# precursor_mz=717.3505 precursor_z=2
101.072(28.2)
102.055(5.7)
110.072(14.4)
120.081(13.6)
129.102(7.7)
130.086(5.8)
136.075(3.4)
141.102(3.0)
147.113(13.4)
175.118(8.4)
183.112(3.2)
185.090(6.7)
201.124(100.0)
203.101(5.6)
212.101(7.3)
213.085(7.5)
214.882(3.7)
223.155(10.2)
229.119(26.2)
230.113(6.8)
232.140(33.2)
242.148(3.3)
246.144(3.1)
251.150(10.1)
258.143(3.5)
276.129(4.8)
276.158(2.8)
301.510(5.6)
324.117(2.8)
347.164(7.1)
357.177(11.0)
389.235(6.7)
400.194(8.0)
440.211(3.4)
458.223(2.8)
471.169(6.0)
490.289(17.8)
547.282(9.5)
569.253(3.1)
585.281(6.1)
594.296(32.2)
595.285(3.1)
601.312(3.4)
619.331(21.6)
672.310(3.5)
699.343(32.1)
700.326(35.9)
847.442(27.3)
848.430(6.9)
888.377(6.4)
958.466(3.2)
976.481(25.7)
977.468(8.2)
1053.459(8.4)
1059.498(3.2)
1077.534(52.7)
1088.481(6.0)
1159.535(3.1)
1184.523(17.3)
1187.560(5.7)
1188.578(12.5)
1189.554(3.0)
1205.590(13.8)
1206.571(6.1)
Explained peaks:
- 147.113: y1
- 276.158: y2
- 389.235: y3
- 490.289: y4
- 619.331: y5
- 847.442: y7
- 976.481: y8
- 1077.534: y9
- 1205.590: y10
- 229.119: b2
- 357.177: b3
- 458.223: b4
- 129.102: y1-H2O
- 130.086: y1-NH3
- 258.143: y2-H2O
- 958.466: y8-H2O
- 1188.578: y10-NH3
- 594.296: y10-H2O^2
- 440.211: b4-H2O
- 569.253: b5-H2O
- 201.124: a2
- 212.101: QT-H2O internal
- 230.113: QT internal
- 242.148: IQ internal
- 101.072: Imm-Q
- 102.055: Imm-E
Peptide: DIQTEEVETLEK
Estimated confidence: 0.99
Other possibilities: -
Formula: C60H100N14O26
Calculated mass: 1432.6933 Da
Precursor mass error: -4.8 ppm
Share of listed intensity explained: 58%
Backbone bonds with an ion: 9 of 11
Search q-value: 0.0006
Protein match: Dynein 2 intermediate chain 1 (WDR60, F1NVZ6)
Position in protein: 512-523
Species: Gallus gallus
Order taken from the database: D1-I2, E6-V7

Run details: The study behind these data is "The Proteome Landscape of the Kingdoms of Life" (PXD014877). Recorded for this sample: organism: Gallus gallus; fraction: high-pH fraction 7. Protein digestion was performed with trypsin. Mass spectrometer: Q Exactive. Fragmentation method: HCD.